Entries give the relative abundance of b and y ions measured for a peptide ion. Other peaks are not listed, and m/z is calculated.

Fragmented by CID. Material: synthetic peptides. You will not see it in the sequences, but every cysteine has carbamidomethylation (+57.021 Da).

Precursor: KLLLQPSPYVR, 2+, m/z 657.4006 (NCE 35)
242.186:3 [b2]
274.187:1 [y2]
311.171:1 [y5²⁺]
347.237:1 [b6²⁺]
355.270:7 [b3]
359.698:1 [y6²⁺]
423.727:1 [y7²⁺]
437.251:1 [y3]
439.279:1 [b8²⁺]
468.354:11 [b4]
480.269:1 [y8²⁺]
520.811:1 [b9²⁺]
534.303:5 [y4]
536.811:2 [y9²⁺]
570.345:1 [b10²⁺]
593.353:1 [y10²⁺]
596.413:17 [b5]
621.336:3 [y5]
693.466:1 [b6]
718.388:100 [y6]
780.498:2 [b7]
846.447:30 [y7]
877.551:1 [b8]
959.531:18 [y8]
1040.614:1 [b9]
1072.615:16 [y9]
1139.682:3 [b10]
1185.699:7 [y10]

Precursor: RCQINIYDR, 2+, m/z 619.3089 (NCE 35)
175.119:6 [y1]
290.146:3 [y2]
317.139:3 [b2]
336.666:1 [b5²⁺]
393.208:2 [b6²⁺]
445.198:4 [b3]
453.209:4 [y3]
461.243:1 [y7²⁺]
474.740:1 [b7²⁺]
532.253:1 [b8²⁺]
541.258:4 [y8²⁺]
558.282:8 [b4]
566.293:5 [y4]
672.325:15 [b5]
680.336:6 [y5]
785.409:25 [b6]
793.420:7 [y6]
921.479:10 [y7]
948.472:15 [b7]
1063.499:100 [b8]
1081.510:22 [y8]

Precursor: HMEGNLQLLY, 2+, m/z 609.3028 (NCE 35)
182.081:1 [y1]
269.107:1 [b2]
285.110:1 [b5²⁺]
295.165:6 [y2]
341.652:1 [b6²⁺]
398.149:1 [b3]
405.682:3 [b7²⁺]
408.249:2 [y3]
455.171:1 [b4]
462.224:39 [b8²⁺]
518.766:100 [b9²⁺]
536.308:2 [y4]
569.214:1 [b5]
649.392:1 [y5]
682.298:3 [b6]
763.435:1 [y6]
810.356:10 [b7]
820.456:1 [y7]
923.440:23 [b8]
949.499:1 [y8]
1036.524:5 [b9]

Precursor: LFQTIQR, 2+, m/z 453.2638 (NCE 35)
175.119:7 [y1]
259.158:1 [y4²⁺]
261.160:33 [b2]
303.178:15 [y2]
323.188:13 [y5²⁺]
389.218:15 [b3]
396.722:9 [y6²⁺]
416.262:10 [y3]
490.266:5 [b4]
517.309:39 [y4]
603.350:6 [b5]
645.368:100 [y5]
731.409:4 [b6]
792.436:5 [y6]

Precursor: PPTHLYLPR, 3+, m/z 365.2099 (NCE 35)
175.119:3 [y1]
195.113:1 [b2]
217.113:14 [b4²⁺]
272.172:30 [y2]
273.655:29 [b5²⁺]
274.663:4 [y4²⁺]
296.160:1 [b3]
331.205:33 [y5²⁺]
355.187:24 [b6²⁺]
385.256:69 [y3]
399.735:19 [y6²⁺]
411.729:5 [b7²⁺]
433.219:100 [b4]
450.259:6 [y7²⁺]
460.255:1 [b8²⁺]
498.785:88 [y8²⁺]
546.303:15 [b5]
548.319:81 [y4]
661.403:10 [y5]
709.367:5 [b6]
798.462:1 [y6]
822.451:1 [b7]
899.510:1 [y7]
919.504:1 [b8]

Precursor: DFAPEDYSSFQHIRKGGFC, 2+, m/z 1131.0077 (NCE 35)
326.117:1 [y2]
334.140:1 [b3]
383.138:1 [y3]
431.193:1 [b4]
440.160:1 [y4]
551.782:1 [y9²⁺]
560.235:1 [b5]
568.255:6 [y5]
625.317:1 [y10²⁺]
668.833:1 [y11²⁺]
675.262:1 [b6]
712.349:2 [y12²⁺]
712.791:2 [b12²⁺]
724.356:24 [y6]
769.333:1 [b13²⁺]
793.880:44 [y13²⁺]
837.440:14 [y7]
838.325:5 [b7]
847.384:1 [b14²⁺]
851.394:10 [y14²⁺]
911.431:7 [b15²⁺]
915.915:1 [y15²⁺]
925.357:2 [b8]
939.942:3 [b16²⁺]
964.441:100 [y16²⁺]
968.453:3 [b17²⁺]
974.499:22 [y8]
999.960:28 [y17²⁺]
1012.389:1 [b9]
1041.987:10 [b18²⁺]
1073.494:94 [y18²⁺]
1102.557:9 [y9]
1159.458:1 [b10]
1249.626:8 [y10]
1287.516:1 [b11]
1336.658:10 [y11]
1423.690:12 [y12]
1424.575:12 [b12]
1537.659:11 [b13]
1586.753:14 [y13]
1693.760:3 [b14]
1701.780:2 [y14]
1821.855:1 [b15]
1830.823:1 [y15]
1878.877:1 [b16]
1927.876:4 [y16]
1935.898:1 [b17]
1998.913:1 [y17]

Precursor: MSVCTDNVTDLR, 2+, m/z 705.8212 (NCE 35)
219.080:3 [b2]
288.203:59 [y2]
318.148:9 [b3]
359.198:2 [y6²⁺]
403.230:24 [y3]
416.712:1 [y7²⁺]
467.235:1 [y8²⁺]
478.179:12 [b4]
504.278:70 [y4]
547.251:24 [y9²⁺]
579.227:4 [b5]
596.785:57 [y10²⁺]
603.346:20 [y5]
694.253:11 [b6]
717.389:28 [y6]
808.296:4 [b7]
832.416:52 [y7]
907.365:21 [b8]
933.464:100 [y8]
1008.412:7 [b9]
1093.494:98 [y9]
1123.439:32 [b10]
1192.563:13 [y10]
1236.524:8 [b11]
1279.595:6 [y11]

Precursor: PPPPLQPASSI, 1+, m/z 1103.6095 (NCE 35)
306.166:1 [y3]
377.203:1 [y4]
389.218:1 [b4]
474.256:6 [y5]
502.302:3 [b5]
602.314:2 [y6]
630.361:10 [b6]
715.398:1 [y7]
727.414:1 [b7]
798.451:2 [b8]
812.451:4 [y8]
885.483:2 [b9]
909.504:100 [y9]
972.515:2 [b10]
1006.557:30 [y10]

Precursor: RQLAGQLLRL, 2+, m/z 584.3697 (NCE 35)
285.167:11 [b2]
288.203:6 [y2]
327.688:2 [b6²⁺]
350.229:1 [y6²⁺]
384.230:19 [b7²⁺]
385.748:1 [y7²⁺]
398.251:9 [b3]
401.287:5 [y3]
440.772:6 [b8²⁺]
442.290:2 [y8²⁺]
469.288:12 [b4]
506.319:3 [y9²⁺]
514.371:7 [y4]
518.822:100 [b9²⁺]
526.310:3 [b5]
642.430:1 [y5]
654.368:29 [b6]
699.451:8 [y6]
767.452:44 [b7]
770.488:15 [y7]
880.536:47 [b8]
883.572:27 [y8]
1011.631:47 [y9]
1036.637:3 [b9]

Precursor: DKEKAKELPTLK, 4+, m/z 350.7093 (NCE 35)
147.113:24 [y1]
181.126:3 [y3²⁺]
187.090:5 [b3²⁺]
191.439:2 [b5³⁺]
229.652:53 [y4²⁺]
234.138:3 [b6³⁺]
244.129:11 [b2]
251.137:7 [b4²⁺]
260.197:28 [y2]
277.152:36 [b7³⁺]
286.194:13 [y5²⁺]
314.847:100 [b8³⁺]
343.222:11 [y9³⁺]
347.198:1 [b9³⁺]
350.703:5 [b6²⁺]
350.716:5 [y6²⁺]
361.245:39 [y3]
373.172:19 [b3]
380.880:48 [b10³⁺]
386.236:9 [y10³⁺]
414.763:21 [y7²⁺]
415.224:73 [b7²⁺]
418.575:96 [b11³⁺]
428.934:11 [y11³⁺]
450.282:7 [y8²⁺]
458.297:43 [y4]
471.766:96 [b8²⁺]
501.267:15 [b4]
514.329:2 [y9²⁺]
520.293:5 [b9²⁺]
570.817:12 [b10²⁺]
571.381:16 [y5]
572.304:7 [b5]
627.359:1 [b11²⁺]
700.399:3 [b6]
700.424:3 [y6]
829.441:1 [b7]
942.525:1 [b8]

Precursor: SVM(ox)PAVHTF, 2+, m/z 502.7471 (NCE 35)
166.086:1 [y1]
187.108:5 [b2]
252.134:1 [y4²⁺]
267.134:1 [y2]
334.143:19 [b3]
336.179:1 [y6²⁺]
369.684:1 [b7²⁺]
404.193:14 [y3]
409.697:100 [y7²⁺]
420.208:2 [b8²⁺]
431.196:1 [b4]
459.231:1 [y8²⁺]
503.261:1 [y4]
574.298:1 [y5]
601.301:12 [b6]
671.351:61 [y6]
738.360:1 [b7]
818.387:18 [y7]
839.408:1 [b8]
917.455:1 [y8]

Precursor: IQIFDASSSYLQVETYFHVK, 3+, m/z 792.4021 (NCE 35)
242.150:1 [b2]
246.181:1 [y2]
347.190:1 [y5²⁺]
383.240:1 [y3]
397.713:1 [y6²⁺]
462.235:1 [y7²⁺]
502.302:1 [b4]
511.769:1 [y8²⁺]
530.309:3 [y4]
575.798:2 [y9²⁺]
617.329:2 [b5]
632.340:2 [y10²⁺]
688.366:5 [b6]
693.372:2 [y5]
713.872:4 [y11²⁺]
757.388:12 [y12²⁺]
775.398:10 [b7]
862.430:1 [b8]
879.938:23 [y15²⁺]
923.462:6 [y7]
937.452:46 [y16²⁺]
949.463:3 [b9]
1010.986:73 [y17²⁺]
1022.531:4 [y8]
1065.513:1 [b18²⁺]
1067.528:100 [y18²⁺]
1112.526:2 [b10]
1115.047:3 [b19²⁺]
1150.589:2 [y9]
1225.610:1 [b11]
1263.673:1 [y10]
1353.668:1 [b12]
1426.737:1 [y11]
1452.737:1 [b13]
1513.769:1 [y12]
1600.801:1 [y13]
1687.833:1 [y14]

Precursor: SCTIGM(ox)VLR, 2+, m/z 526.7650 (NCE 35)
175.119:9 [y1]
248.070:27 [b2]
288.203:11 [y2]
296.168:3 [y5²⁺]
349.118:19 [b3]
352.710:3 [y6²⁺]
387.271:10 [y3]
403.234:6 [y7²⁺]
462.202:22 [b4]
483.249:16 [y8²⁺]
519.223:8 [b5]
534.307:23 [y4]
591.328:88 [y5]
666.259:6 [b6]
704.412:47 [y6]
765.327:6 [b7]
805.460:100 [y7]
878.411:11 [b8]
965.491:1 [y8]

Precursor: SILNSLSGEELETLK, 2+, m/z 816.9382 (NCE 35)
260.197:2 [y2]
314.207:3 [b3]
361.245:10 [y3]
428.250:4 [b4]
431.232:1 [y7²⁺]
490.287:14 [y4]
503.259:1 [y9²⁺]
515.282:6 [b5]
559.801:1 [y10²⁺]
603.317:11 [y11²⁺]
603.371:11 [y5]
628.366:10 [b6]
660.338:4 [y12²⁺]
715.398:6 [b7]
716.880:49 [y13²⁺]
732.414:14 [y6]
772.420:3 [b8]
773.422:3 [y14²⁺]
861.456:10 [y7]
901.463:6 [b9]
918.478:63 [y8]
1005.510:100 [y9]
1030.505:4 [b10]
1118.594:28 [y10]
1143.589:7 [b11]
1205.626:21 [y11]
1272.632:9 [b12]
1319.669:18 [y12]
1373.679:2 [b13]
1432.753:5 [y13]
1486.764:3 [b14]